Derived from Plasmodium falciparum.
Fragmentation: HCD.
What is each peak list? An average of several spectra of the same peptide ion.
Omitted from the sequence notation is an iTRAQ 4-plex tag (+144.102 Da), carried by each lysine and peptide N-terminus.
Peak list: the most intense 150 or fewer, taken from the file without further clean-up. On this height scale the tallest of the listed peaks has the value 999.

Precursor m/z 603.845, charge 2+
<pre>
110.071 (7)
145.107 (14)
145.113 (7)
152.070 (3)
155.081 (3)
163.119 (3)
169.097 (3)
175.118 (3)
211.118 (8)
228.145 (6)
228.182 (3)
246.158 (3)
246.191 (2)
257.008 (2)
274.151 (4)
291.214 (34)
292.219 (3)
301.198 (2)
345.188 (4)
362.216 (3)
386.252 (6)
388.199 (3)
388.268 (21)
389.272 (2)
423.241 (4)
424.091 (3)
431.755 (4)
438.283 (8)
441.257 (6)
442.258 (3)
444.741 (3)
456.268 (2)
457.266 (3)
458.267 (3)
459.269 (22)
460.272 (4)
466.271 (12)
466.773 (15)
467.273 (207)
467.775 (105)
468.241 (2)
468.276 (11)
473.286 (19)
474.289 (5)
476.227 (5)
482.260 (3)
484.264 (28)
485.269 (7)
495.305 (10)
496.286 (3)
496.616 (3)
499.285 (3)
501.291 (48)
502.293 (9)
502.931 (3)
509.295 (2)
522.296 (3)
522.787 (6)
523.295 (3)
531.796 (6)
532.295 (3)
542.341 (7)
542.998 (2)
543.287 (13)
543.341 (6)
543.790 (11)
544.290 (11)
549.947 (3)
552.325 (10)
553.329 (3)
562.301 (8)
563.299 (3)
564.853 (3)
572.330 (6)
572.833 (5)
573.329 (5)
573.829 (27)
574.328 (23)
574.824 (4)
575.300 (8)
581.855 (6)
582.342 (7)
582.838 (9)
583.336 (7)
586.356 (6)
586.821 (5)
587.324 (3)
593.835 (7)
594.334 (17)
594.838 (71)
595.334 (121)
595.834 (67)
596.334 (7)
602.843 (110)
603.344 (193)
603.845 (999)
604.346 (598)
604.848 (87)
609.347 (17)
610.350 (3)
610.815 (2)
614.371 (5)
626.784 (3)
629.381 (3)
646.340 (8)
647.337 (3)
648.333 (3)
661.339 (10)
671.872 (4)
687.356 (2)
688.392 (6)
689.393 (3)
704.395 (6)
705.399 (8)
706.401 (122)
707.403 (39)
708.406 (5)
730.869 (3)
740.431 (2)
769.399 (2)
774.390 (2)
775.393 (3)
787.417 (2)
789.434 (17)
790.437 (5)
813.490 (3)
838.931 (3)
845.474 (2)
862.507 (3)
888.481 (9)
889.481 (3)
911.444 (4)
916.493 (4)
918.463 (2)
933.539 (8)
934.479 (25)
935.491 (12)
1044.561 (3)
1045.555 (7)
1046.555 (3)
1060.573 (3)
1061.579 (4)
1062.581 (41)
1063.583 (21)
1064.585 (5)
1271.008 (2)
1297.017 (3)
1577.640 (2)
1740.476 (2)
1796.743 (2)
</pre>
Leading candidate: EARPGGGFK
Assignment confidence: near certain, 99%
Mods: only the fixed ones; Theoretical neutral mass: 1205.6760 Da; Order not shown by the fragments: none
Explained peaks: 145.107 = cleaved tag | 155.081 = internal-PG | 228.145 = internal-AR | 246.158 = a1 | 274.151 = b1 | 291.214 = y1 | 292.219 = y1 isotope | 345.188 = b2 | 423.241 = y7-17^2+ | 431.755 = y7^2+ | 438.283 = y2 | 467.273 = y8^2+ | 467.775 = y8^2+ isotope | 468.276 = y8^2+ 2nd isotope | 484.264 = b3-17 | 485.269 = b3-17 isotope | 495.305 = y3 | 501.291 = b3 | 502.293 = b3 isotope | 552.325 = y4 | 553.329 = y4 isotope | 594.838 = p-18^2+ | 595.334 = p-17^2+ | 595.834 = p-17^2+ isotope | 596.334 = p-17^2+ 2nd isotope | 603.845 = p^2+ | 604.346 = p^2+ isotope | 604.848 = p^2+ 2nd isotope | 609.347 = y5 | 610.350 = y5 isotope | 706.401 = y6 | 707.403 = y6 isotope | 708.406 = y6 2nd isotope | 769.399 = b7 | 845.474 = y7-17 | 862.507 = y7 | 933.539 = y8